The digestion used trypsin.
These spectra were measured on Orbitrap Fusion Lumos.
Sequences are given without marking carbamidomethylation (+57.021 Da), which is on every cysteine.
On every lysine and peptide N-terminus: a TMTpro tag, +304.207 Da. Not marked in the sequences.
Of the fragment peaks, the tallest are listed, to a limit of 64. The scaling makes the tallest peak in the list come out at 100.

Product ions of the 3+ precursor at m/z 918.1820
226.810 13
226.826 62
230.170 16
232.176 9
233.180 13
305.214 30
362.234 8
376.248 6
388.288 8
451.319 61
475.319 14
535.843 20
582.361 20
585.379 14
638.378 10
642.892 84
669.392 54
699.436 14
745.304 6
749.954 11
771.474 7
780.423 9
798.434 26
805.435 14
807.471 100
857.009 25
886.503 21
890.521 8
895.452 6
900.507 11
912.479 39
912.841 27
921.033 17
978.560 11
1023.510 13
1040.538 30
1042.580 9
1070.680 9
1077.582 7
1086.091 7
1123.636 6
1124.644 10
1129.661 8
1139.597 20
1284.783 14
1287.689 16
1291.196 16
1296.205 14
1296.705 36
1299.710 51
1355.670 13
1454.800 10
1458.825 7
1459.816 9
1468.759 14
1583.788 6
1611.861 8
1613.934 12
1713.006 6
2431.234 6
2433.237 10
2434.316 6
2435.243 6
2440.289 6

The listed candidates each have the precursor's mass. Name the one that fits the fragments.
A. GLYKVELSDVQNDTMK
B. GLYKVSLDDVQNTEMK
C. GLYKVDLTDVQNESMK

C; GLYKVDLTDVQNESMK. The matched b and y ions number 20 for A, 11 for B and 27 for C.

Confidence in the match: high, 99%
Fragment matches: whole tag = 305.21 | b1 = 362.23 | y1 = 451.32 | b2 = 475.32 | b4^2+ = 535.84 | y2 = 582.36 | b5^2+ = 585.38 | b3 = 638.38 | b6^2+ = 642.89 | y3 = 669.39 | b7^2+ = 699.44 | b8^2+ = 749.95 | y4-H2O = 780.42 | y4 = 798.43 | b9^2+ = 807.47 | b10^2+ = 857.01 | y5-NH3 = 895.45 | y5 = 912.48 | b11^2+ = 921.03 | y6-NH3 = 1023.51 | y6 = 1040.54 | b13^2+ = 1042.58 | b4 = 1070.68 | b14-NH3^2+ = 1077.58 | b14^2+ = 1086.09 | y7 = 1139.60 | b6 = 1284.78 | y9 = 1355.67 | y10 = 1468.76 | y11 = 1583.79 | b9 = 1613.93 | b10 = 1713.01